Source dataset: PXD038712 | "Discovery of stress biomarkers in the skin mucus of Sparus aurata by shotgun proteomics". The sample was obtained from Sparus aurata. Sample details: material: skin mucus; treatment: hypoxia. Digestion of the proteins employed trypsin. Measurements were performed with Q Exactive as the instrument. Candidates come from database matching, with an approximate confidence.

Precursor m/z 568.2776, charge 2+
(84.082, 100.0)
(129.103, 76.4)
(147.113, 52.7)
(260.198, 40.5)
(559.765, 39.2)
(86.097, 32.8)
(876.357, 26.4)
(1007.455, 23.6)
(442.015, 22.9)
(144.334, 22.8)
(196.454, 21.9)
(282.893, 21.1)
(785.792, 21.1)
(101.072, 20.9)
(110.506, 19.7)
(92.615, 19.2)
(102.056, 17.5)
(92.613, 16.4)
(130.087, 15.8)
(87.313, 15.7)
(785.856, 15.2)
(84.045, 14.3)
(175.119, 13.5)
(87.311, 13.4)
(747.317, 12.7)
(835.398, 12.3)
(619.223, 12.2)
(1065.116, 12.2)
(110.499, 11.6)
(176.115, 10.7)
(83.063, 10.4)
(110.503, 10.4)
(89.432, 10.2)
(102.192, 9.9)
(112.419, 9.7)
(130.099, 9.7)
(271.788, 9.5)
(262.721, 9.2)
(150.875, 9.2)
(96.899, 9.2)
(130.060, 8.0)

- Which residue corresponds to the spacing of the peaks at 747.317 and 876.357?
  The residue mass of glutamate (E) is 129.043, which matches the gap of 129.040.

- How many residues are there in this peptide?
  10 residues.

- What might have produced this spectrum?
  KGDSTEEEIK
Reliability: 99%

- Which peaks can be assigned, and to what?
  84.045 -> E-H2O immonium; 84.082 -> K-NH3 immonium; 86.097 -> L/I immonium; 102.056 -> E immonium; 129.103 -> y1-H2O; 130.087 -> y1-NH3; 147.113 -> y1; 260.198 -> y2; 559.765 -> precursor-NH3 2+; 747.317 -> b7; 835.398 -> y7; 876.357 -> b8; 1007.455 -> y9

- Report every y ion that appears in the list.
  y1, y2, y7 and y9.

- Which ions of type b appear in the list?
  b7 and b8.